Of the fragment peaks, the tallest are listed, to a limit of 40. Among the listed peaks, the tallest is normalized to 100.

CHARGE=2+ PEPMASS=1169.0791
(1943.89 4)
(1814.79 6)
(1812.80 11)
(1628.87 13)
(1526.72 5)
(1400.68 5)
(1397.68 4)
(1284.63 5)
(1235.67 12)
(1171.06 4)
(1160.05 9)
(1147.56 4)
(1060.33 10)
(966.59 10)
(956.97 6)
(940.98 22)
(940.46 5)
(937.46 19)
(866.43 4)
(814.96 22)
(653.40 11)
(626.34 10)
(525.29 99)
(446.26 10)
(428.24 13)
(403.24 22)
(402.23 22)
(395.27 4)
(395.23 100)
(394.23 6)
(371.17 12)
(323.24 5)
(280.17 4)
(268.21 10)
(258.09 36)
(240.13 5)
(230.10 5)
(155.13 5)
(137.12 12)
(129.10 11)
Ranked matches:
- R(+10)LDPSEGTAPSYLENATPC(cam)IK(+8) (99%)
Modifications: a heavy SILAC label on R1, carbamidomethylation on C19 and a heavy SILAC label on K21
Matched intensity: 60%
Source protein: Transcription factor COE3 (EBF3, Q9H4W6)
Residues: 246-266
Neutral mass: 2336.144 Da
Peak annotations:
(1943.89 4) (unassigned)
(1814.79 6) (unassigned)
(1812.80 11) (unassigned)
(1628.87 13) (unassigned)
(1526.72 5) (b14)
(1400.68 5) (y12)
(1397.68 4) (b13)
(1284.63 5) (b12)
(1235.67 12) (unassigned)
(1171.06 4) (unassigned)
(1160.05 9) (unassigned)
(1147.56 4) (unassigned)
(1060.33 10) (unassigned)
(966.59 10) (unassigned)
(956.97 6) (unassigned)
(940.98 22) (unassigned)
(940.46 5) (y8)
(937.46 19) (b9)
(866.43 4) (b8)
(814.96 22) (unassigned)
(653.40 11) (unassigned)
(626.34 10) (y5)
(525.29 99) (y4)
(446.26 10) (unassigned)
(428.24 13) (y3)
(403.24 22) (unassigned)
(402.23 22) (unassigned)
(395.27 4) (unassigned)
(395.23 100) (b3)
(394.23 6) (unassigned)
(371.17 12) (internal PC(cam)I)
(323.24 5) (unassigned)
(280.17 4) (unassigned)
(268.21 10) (y2)
(258.09 36) (internal PC(cam))
(240.13 5) (unassigned)
(230.10 5) (internal PC(cam)-CO)
(155.13 5) (y1)
(137.12 12) (y1-H2O)
(129.10 11) (unassigned)

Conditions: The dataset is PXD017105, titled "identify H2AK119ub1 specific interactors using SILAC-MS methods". Taxonomy: Homo sapiens. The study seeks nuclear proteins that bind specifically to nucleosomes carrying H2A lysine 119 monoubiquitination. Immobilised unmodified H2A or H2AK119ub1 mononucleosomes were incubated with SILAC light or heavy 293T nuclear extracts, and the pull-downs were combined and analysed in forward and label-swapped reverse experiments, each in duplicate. Experimental condition: strain: HEK293T; material: nuclear extract pull-down; extract: mononucleosome pull-down, in-gel digest; bait: H2AK119ub1 mononucleosome and unmodified H2A mononucleosome mixed. Protease for the digest: trypsin. The instrument was Q Exactive, and the fragmentation method was HCD.